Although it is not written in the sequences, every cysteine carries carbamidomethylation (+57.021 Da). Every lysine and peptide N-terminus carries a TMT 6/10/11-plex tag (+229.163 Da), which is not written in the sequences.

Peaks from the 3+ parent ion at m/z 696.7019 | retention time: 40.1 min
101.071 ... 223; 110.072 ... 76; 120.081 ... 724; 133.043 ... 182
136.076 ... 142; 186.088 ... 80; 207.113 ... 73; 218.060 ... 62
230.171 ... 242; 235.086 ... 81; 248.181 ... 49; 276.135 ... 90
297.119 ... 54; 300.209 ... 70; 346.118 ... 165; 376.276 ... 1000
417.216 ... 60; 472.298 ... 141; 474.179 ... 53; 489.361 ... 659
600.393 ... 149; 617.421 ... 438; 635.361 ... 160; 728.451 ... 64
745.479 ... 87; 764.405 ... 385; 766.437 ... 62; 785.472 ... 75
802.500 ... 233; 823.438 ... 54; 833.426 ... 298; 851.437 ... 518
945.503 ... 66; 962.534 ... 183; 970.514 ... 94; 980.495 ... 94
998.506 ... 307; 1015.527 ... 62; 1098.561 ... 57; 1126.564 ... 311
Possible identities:
1) LEYESFQCGQQIK - high
Chemical formula: C87[13C]8H148N20[15N]2O28S; Monoisotopic mass: 2087.0763 Da
Explained peaks: 101.07 = imm. Q, 120.08 = imm. F, 133.04 = imm. C(cam), 136.08 = imm. Y, 186.09 = GQ internal, 218.06 = CG internal, 230.17 = intact tag, 276.14 = FQ internal, 346.12 = QCG internal, 376.28 = y1, 472.30 = b2, 474.18 = QCGQ internal, 489.36 = y2, 600.39 = y3-NH3, 617.42 = y3, 635.36 = b3, 728.45 = y4-NH3, 745.48 = y4, 764.41 = b4, 785.47 = y5-NH3, 802.50 = y5, 823.44 = a5, 833.43 = b5-H2O, 851.44 = b5, 945.50 = y6-NH3, 962.53 = y6, 970.51 = a6, 980.50 = b6-H2O, 998.51 = b6, 1126.56 = b7

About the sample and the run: This sample is of Rattus norvegicus origin. Sample details: material: adenohypophysis; multiplexed conditions: negative control and GnRH (gonadorelin) treated. Peptides were generated by digestion with trypsin. The fragmentation method was HCD, and the measurements were made on Q Exactive HF.